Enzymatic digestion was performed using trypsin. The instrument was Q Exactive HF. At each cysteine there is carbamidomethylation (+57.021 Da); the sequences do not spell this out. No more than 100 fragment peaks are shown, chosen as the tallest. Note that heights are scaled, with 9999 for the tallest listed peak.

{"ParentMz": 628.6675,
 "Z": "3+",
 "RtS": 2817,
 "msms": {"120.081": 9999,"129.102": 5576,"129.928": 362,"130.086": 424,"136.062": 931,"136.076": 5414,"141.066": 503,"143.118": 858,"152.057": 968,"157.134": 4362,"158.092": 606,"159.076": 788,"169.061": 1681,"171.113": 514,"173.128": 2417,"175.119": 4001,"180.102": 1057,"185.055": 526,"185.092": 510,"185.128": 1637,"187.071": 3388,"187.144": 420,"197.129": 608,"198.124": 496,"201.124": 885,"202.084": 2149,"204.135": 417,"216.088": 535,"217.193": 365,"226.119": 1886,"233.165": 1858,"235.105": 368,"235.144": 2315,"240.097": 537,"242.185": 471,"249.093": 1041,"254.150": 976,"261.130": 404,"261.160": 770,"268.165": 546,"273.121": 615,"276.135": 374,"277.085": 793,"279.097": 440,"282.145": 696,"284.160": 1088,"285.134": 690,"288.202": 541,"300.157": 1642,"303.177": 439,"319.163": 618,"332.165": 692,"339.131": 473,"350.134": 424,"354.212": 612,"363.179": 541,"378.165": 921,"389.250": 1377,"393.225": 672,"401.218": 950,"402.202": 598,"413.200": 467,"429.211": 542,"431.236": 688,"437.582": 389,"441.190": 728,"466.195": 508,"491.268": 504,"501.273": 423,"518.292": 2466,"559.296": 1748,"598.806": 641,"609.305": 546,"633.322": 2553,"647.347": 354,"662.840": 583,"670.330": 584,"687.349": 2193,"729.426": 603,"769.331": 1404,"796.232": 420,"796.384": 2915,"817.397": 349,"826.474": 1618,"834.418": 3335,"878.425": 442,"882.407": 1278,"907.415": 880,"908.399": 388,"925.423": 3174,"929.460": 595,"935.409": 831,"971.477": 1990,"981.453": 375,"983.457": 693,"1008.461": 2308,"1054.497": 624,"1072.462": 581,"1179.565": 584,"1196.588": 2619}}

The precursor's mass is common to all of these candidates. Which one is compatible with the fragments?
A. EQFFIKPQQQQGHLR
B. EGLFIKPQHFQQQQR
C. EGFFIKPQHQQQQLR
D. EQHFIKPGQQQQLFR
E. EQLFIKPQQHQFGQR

Candidate B. Tally of matched b and y ions: 2 for A, 13 for B, 3 for C, 1 for D and 2 for E.

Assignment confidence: near certain
Peak labels: F immonium 120.081; y1-NH3 158.092; a2 159.076; b2-H2O 169.061; y1 175.119; b2 187.071; b3-H2O 282.145; b3 300.157; y2 303.177; int(KPQ) 354.212; int(PQH) 363.179; b7^2 393.225; b4-H2O 429.211; y3 431.236; y4 559.296; y9^2 598.806; y10^2 662.840; y5-NH3 670.330; y5 687.349; y6-NH3 817.397; y6 834.418; y7 971.477; y9-NH3 1179.565; y9 1196.588
Probably mixed in: ALM[Oxidation]EYDETLR (2+), giving b2 185.128; y2 288.202; b3 332.165; y3 389.250; y4 518.292; y5 633.322; y6 796.384; y7 925.423; y8 1072.462